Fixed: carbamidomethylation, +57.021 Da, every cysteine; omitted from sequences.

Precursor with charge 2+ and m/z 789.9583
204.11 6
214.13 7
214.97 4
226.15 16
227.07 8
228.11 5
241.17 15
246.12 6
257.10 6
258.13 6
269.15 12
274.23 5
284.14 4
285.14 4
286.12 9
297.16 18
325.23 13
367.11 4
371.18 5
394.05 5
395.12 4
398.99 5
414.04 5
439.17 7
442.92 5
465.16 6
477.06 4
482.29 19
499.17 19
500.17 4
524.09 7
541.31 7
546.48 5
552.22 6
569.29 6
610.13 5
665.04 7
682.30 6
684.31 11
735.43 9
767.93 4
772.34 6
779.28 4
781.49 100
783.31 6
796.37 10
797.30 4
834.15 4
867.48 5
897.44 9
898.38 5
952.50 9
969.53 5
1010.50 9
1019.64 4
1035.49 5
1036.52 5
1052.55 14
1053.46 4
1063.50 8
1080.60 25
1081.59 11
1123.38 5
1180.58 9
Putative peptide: REIGIINVGQPGAVR
Match confidence: high, 99%
Formula: C68H119N23O20 | Precursor error: +1.2 ppm | Intensity explained: 44% | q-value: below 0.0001 | Protein match: 4-deoxy-L-threo-5-hexosulose-uronate ketol-isomerase (kduI, P50843) | Residues: 74-88 | Taxon: Bacillus subtilis | Precursor neutral mass: 1577.902 Da | Residues the ladder does not order: R1-E2, G4-I5, P11-A13, V14-R15
Ions assigned: 257.10 [y2-NH3], 269.15 [b2-NH3], 274.23 [y2], 286.12 [b2], 371.18 [a3], 439.17 [b4-NH3], 482.29 [y5-NH3], 499.17 [y5], 500.17 [y5+i], 541.31 [a5], 552.22 [b5-NH3], 569.29 [b5], 682.30 [b6], 684.31 [y7], 779.28 [b7-NH3], 783.31 [y8], 796.37 [b7], 797.30 [b7+i], 867.48 [a8], 897.44 [y9], 898.38 [y9+i], 952.50 [b9], 1010.50 [y10], 1052.55 [a10], 1063.50 [b10-NH3], 1080.60 [b10], 1081.59 [b10+i], 1180.58 [y12]

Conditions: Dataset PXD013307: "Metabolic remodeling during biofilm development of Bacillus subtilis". The analysed material came from Bacillus subtilis subsp. subtilis NCIB 3610 = ATCC 6051 = DSM 10. The sample: strain: NCIB 3610; material: pellicle biofilm cells; time: 32 h. Enzyme used for proteolysis: trypsin. Ion dissociation was performed by HCD. Low-resolution MS/MS; allow 0.5 m/z on fragment masses.